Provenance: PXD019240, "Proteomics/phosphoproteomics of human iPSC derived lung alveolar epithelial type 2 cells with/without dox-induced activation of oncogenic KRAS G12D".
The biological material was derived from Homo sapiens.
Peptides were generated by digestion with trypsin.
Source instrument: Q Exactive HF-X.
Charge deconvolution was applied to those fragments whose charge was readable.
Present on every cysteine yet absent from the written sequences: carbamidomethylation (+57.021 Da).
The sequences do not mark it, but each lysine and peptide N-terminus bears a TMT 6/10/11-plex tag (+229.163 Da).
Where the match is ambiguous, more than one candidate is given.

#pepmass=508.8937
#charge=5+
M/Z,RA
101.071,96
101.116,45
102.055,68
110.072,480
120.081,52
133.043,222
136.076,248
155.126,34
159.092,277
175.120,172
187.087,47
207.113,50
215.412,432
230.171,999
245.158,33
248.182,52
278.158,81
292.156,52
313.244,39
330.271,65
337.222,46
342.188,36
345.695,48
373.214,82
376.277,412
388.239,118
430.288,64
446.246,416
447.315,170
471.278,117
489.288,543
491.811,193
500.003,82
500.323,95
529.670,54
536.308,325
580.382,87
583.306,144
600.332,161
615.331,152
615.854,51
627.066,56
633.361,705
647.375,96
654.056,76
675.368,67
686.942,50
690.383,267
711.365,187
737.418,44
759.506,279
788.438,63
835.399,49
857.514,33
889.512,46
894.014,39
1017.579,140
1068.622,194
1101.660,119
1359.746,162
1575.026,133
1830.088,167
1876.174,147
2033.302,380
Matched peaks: y1 +R = 175.12, y4 +NIK = 759.51, y7 +NID = 1101.66, y8++ +E = 615.85, y9 +E = 1359.75, y11 +KL = 1830.09, b2 +SE = 446.25, b3 +H = 583.31, b3++ = 292.16, b4 +Q = 711.37, b5 +K = 1068.62, y5-NH3 = 857.51, Imm-Q = 101.07, Imm-E = 102.06, Imm-H = 110.07, intact tag = 230.17
Likeliest peptide: SEHQKLEENIDNIKR (confidence 0.99)
PTMs: only the fixed ones
Intensity explained: 35%
Bonds covered: 9 of 14
Protein match: DNA repair protein RAD50 (RAD50, Q92878)
Protein positions: 1055-1069
Neutral mass: 2539.432 Da